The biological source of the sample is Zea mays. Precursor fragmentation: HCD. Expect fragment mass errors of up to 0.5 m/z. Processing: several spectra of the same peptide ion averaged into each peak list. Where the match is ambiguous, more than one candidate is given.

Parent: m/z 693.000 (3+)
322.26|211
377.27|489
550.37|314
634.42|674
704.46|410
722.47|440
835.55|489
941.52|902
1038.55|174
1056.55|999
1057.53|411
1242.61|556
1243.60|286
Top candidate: PMALHATLWDGSYWATEK (confidence 90%)
Modified residues: none
Molecular formula: C96H137N23O27S
Cleavages seen: 6 of 17
Assignments:
377.27  y3
550.37  b5
634.42  y5
704.46  b7-H2O
722.47  b7 or b13++
835.55  b8
941.52  y8
1038.55  y9-H2O
1056.55  y9
1057.53  y9 M+1
1242.61  y10
1243.60  y10 M+1